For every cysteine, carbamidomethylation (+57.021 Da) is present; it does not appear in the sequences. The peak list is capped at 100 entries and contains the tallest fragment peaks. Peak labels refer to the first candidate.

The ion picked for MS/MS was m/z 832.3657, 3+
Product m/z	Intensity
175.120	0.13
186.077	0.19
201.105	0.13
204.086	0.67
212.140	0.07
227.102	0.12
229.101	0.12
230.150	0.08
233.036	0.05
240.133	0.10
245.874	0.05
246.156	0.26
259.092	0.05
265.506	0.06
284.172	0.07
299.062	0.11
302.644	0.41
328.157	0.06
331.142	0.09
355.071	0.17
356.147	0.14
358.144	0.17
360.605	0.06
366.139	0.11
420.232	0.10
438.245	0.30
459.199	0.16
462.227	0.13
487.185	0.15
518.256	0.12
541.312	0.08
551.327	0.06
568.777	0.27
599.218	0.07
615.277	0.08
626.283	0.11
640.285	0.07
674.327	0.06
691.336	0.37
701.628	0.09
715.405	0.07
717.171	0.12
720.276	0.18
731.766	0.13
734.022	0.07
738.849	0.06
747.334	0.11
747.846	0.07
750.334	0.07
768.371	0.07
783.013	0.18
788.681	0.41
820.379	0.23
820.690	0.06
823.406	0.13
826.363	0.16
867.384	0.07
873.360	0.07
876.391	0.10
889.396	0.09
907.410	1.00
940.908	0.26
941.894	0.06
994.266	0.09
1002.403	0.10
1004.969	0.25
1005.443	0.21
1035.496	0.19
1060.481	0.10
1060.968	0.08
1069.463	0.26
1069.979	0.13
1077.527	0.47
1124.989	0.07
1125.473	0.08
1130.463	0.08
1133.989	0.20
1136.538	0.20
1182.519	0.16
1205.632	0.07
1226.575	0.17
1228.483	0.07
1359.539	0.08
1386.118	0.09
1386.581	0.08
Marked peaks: y1+ at 175.120; y2+ at 246.156; y4+ at 462.227; y6+ at 691.336; y7+ at 820.379; y8+ at 907.410; y9+ at 1035.496; y9++ at 518.256; y10+ at 1136.538; y10++ at 568.777; y11++ at 626.283; y14++ at 747.334; y16++ at 876.391; y17++ at 940.908; y18++ at 1004.969; y19++ at 1069.463; y20++ at 1133.989; y21++ at 1182.519; y21+++ at 788.681; b2+ at 229.101; b3+ at 358.144; b4+ at 487.185; b5+ at 615.277; b7+ at 873.360; b8+ at 1002.403; b10+ at 1130.463; b12+ at 1359.539; b19++ at 1060.968; b20++ at 1125.473; y8-H2O+ at 889.396; y16-H2O++ at 867.384; y19-H2O++ at 1060.481; y20-H2O++ at 1124.989; a2+ at 201.105; precursor-H2O+++ at 826.363; TK-H2O internal at 212.140; PE internal at 227.102; TK internal at 230.150; EE internal at 259.092; PEE internal at 356.147
Possible identities:
1) MPEEKEEEGANDTKSETQSEAR (very high)
Monoisotopic mass: 2494.0766 Da; Precursor error: -0.5 ppm; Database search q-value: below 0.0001; Organism: Echinococcus multilocularis; Neutral mass: 2494.075 Da; Stretches of unproven order: G9-A10, T17-Q18

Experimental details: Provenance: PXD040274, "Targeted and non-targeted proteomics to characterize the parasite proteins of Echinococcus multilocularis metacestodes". Source organism: Echinococcus multilocularis. The sample: material: metacestode vesicle tissue; method: nanoLC C18, Q Exactive, data-dependent label-free. The protease used was trypsin. Ion dissociation was performed by HCD.